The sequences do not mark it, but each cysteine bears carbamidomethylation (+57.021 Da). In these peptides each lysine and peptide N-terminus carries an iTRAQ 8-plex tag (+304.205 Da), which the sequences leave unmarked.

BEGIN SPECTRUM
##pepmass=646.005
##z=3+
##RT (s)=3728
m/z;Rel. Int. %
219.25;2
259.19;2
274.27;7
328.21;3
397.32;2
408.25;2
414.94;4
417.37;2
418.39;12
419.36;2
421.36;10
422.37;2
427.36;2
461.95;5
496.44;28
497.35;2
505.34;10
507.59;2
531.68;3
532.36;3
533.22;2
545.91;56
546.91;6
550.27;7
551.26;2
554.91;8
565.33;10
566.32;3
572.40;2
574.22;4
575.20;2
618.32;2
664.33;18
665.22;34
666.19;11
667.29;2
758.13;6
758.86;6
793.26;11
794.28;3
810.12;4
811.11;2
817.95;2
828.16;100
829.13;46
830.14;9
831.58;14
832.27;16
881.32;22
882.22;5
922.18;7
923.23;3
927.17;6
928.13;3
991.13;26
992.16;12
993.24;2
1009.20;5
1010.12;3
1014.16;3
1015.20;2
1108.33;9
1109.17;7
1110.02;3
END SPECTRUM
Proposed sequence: IFVEESVYDEFVR (prob. 0.99)
Mods: only the fixed ones
Monoisotopic mass: 1934.9932 Da
Intensity explained: 72%
Cleavages seen: 11 of 12
Precursor neutral mass: 1934.993 Da
Stretches of unproven order: E5-S6
Annotated peaks: 274.27 is y2+ | 418.39 is b1+ | 419.36 is b1+ 13C | 421.36 is y3+ | 422.37 is y3+ 13C | 496.44 is b6-H2O++ | 505.34 is b6++ | 545.91 is b7-H2O++ | 550.27 is y4+ | 551.26 is y4+ 13C | 554.91 is b7++ | 565.33 is b2+ | 566.32 is b2+ 13C | 572.40 is y9++ | 664.33 is b3+ | 665.22 is y5+ | 666.19 is y5+ 13C | 793.26 is b4+ | 794.28 is b4+ 13C | 828.16 is y6+ | 829.13 is y6+ 13C | 832.27 is b11++ | 881.32 is b12++ | 1108.33 is b7+ | 1109.17 is b7+ 13C

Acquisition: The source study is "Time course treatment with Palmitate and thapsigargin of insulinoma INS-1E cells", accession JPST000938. The sample is from Rattus rattus. Recorded for this sample: material: INS-1E insulinoma cells; strain: INS-1E. Proteins were proteolysed with trypsin. Instrument: LTQ Orbitrap Velos (fragmentation by CID). Fragments were measured at unit resolution, so match them within 0.5 m/z.